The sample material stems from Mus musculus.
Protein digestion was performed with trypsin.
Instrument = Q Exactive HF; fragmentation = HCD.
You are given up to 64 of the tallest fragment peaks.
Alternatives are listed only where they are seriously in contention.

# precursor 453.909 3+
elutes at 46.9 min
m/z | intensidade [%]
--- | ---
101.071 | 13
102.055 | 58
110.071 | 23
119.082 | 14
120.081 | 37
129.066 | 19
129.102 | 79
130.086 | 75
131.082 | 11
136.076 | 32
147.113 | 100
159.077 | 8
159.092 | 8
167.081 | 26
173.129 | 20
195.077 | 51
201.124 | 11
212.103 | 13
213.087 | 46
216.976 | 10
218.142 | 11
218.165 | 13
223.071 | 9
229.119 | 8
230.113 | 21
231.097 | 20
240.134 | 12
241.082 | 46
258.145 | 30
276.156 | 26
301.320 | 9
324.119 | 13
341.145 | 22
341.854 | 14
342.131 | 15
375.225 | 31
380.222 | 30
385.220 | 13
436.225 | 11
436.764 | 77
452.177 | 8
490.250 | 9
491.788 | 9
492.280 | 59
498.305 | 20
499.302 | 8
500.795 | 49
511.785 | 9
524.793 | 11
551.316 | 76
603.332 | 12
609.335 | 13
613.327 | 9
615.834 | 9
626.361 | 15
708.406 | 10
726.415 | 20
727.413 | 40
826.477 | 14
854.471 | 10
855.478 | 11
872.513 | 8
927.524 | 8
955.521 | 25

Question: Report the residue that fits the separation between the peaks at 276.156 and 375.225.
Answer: gap=99.069; residue=valine (V); residue mass=99.068

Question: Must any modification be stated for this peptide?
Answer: None.

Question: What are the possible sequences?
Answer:
- EETQLRLDVEK | near certain

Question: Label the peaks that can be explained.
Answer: Imm-Q (101.07), a1 (102.06), y1-H2O (129.10), y1-NH3 (130.09), y1 (147.11), LD-CO internal (201.12), TQ-H2O internal (212.10), LD internal (229.12), TQ internal (230.11), a2 (231.10), b2-H2O (241.08), y2-H2O (258.15), y2 (276.16), b3-H2O (342.13), y3 (375.23), y6++ (380.22), RLD internal (385.22), y7++ (436.76), y4 (490.25), y8-H2O++ (491.79), y8-NH3++ (492.28), LRLD internal (498.31), TQLR internal (499.30), y8++ (500.80), y9++ (551.32), y5 (603.33), y10++ (615.83), y7 (872.51)

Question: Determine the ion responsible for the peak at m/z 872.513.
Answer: The peak at m/z 872.513 is y7: the last 7 residues (LRLDVEK), charge 1+.

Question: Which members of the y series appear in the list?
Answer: y1, y2, y3, y4, y5, y6, y7, y8, y9 and y10.

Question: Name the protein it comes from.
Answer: Protein RUFY3 (Rufy3, Q9D394), residues 351 to 361.